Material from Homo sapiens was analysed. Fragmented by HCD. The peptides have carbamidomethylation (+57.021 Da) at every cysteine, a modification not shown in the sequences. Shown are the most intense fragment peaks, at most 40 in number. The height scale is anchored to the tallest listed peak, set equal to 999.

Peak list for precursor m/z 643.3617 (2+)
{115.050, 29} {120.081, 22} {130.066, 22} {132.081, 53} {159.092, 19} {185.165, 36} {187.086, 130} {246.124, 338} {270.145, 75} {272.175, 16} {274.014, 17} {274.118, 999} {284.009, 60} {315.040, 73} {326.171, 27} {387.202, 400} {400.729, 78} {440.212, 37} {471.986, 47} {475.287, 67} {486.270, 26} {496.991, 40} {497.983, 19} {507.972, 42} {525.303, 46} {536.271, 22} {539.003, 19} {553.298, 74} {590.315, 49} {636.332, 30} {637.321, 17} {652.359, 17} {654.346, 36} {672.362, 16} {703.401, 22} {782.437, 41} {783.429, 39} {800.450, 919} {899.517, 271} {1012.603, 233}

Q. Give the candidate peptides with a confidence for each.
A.
- SWIVPLDNLTK (99%)

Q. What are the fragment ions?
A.
mz,ion
159.092,immonium W
246.124,a2
274.118,b2
326.171,internal PLD
387.202,b3
400.729,y7(2+)
440.212,internal PLDN
475.287,y4
486.270,b4
553.298,internal PLDNL
590.315,y5
654.346,internal PLDNLT
703.401,y6
782.437,y7-H2O
783.429,y7-NH3
800.450,y7
899.517,y8
1012.603,y9

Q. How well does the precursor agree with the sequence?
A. Using the theoretical m/z of 643.3612, one obtains an error of +0.8 ppm.

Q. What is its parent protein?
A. Podocalyxin (PODXL, O00592), residues 537 to 547.

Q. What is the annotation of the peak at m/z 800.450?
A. mz=800.450; ion=y7; description=the last 7 residues (PLDNLTK), charge 1+

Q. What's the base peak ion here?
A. m/z 274.118 = b2; the first 2 residues (SW), charge 1+.